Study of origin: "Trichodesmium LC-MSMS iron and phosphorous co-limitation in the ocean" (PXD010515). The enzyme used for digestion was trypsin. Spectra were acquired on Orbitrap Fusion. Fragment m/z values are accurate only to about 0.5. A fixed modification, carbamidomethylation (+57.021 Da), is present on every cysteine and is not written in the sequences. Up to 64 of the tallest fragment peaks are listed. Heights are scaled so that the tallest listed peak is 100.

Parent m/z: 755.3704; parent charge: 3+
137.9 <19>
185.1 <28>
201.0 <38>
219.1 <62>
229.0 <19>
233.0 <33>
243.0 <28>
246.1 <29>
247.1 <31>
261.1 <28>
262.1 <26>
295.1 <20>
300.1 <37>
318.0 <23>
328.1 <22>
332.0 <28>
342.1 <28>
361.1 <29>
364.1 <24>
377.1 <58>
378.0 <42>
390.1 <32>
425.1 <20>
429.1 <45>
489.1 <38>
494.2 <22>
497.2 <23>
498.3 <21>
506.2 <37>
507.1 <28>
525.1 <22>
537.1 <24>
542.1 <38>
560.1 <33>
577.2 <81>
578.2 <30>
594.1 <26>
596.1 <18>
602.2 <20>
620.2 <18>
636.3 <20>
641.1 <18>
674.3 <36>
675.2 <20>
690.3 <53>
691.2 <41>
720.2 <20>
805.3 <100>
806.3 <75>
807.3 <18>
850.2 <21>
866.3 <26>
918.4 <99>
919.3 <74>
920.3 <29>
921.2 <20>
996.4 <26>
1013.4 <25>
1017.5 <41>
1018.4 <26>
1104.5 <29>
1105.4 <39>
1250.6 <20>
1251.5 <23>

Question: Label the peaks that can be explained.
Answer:
y2 +VK 246.1
y3 +M 377.1
y4 +E 506.2
y5 +A 577.2
y6 +L 690.3
y7 +D 805.3
y8 +L 918.4
y9 +V 1017.5
y10 +S 1104.5
y11 +F 1251.5
b2 +VF 247.1
b3 +N 361.1
b4 +Q 489.1
b5 +F 636.3
b7 +TE 866.3
b8 +M[+15.9949] 1013.4
b6-NH3 720.2
b8-NH3 996.4
a2 219.1
b2-H2O or y2-NH3 229.0
y5 isotope 578.2
y8 isotope 919.3
y9 isotope 1018.4

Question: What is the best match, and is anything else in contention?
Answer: VFNQFTEM[+15.9949]FSVLDLAEMVK 0.99

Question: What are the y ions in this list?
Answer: y2, y3, y4, y5, y6, y7, y8, y9, y10 and y11.

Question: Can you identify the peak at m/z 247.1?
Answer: What appears at m/z 247.1 is b2, namely the first 2 residues (VF), charge 1+.

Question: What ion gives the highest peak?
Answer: The ion observed at m/z 805.3 is y7. It represents the last 7 residues (DLAEMVK), charge 1+.